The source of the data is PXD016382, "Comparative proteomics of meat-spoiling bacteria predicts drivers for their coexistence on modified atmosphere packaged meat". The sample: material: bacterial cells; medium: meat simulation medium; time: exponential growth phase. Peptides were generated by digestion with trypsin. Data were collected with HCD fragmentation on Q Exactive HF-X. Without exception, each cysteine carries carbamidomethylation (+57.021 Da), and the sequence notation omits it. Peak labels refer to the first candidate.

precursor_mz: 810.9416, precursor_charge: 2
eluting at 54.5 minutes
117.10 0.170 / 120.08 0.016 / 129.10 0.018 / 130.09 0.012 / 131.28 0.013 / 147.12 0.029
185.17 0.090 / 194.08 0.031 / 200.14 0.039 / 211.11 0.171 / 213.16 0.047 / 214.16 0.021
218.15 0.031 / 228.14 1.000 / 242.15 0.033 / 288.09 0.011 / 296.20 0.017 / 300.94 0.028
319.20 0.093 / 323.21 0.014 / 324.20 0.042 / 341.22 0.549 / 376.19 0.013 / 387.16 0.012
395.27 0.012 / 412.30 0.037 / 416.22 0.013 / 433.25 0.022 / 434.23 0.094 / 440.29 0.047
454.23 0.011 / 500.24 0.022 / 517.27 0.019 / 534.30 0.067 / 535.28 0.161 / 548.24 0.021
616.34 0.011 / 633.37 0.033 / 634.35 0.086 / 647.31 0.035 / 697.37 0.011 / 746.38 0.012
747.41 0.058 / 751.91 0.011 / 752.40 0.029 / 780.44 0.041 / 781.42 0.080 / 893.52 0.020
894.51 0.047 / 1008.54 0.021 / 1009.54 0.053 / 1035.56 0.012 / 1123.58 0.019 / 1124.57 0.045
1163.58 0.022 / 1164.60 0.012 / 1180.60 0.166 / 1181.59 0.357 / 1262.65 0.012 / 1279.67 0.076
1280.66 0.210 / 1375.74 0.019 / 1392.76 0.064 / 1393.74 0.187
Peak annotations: 120.08: immonium F, 129.10: y1-18, 130.09: y1-17, 147.12: y1, 185.17: internal-LV-28, 200.14: a2, 211.11: b2-17, 213.16: internal-LV, 214.16: internal-QL-28, 218.15: y2, 228.14: b2, 242.15: internal-QL, 288.09: internal-GDD, 319.20: y3, 323.21: b3-18, 324.20: b3-17, 341.22: b3, 376.19: internal-DLF, 387.16: internal-VGDD, 412.30: a4, 416.22: y4-18, 434.23: y4, 440.29: b4, 517.27: y5-18, 535.28: y5, 616.34: y6-18, 634.35: y6, 697.37: y13^2+, 752.40: y14-18^2+, 781.42: y7, 894.51: y8, 1009.54: y9, 1124.57: y10, 1163.58: y11-18, 1181.59: y11, 1262.65: y12-18, 1280.66: y12, 1375.74: y13-18, 1393.74: y13
Matches: {"VQLVGDDLFVTN[+0.9840]TAK": "98%"}
Theoretical neutral mass: 1619.8407 Da | Intensity explained: 79% | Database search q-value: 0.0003 | From protein: Enolase (eno, A0AAW9JYH5) | Observed mass: 1619.869 Da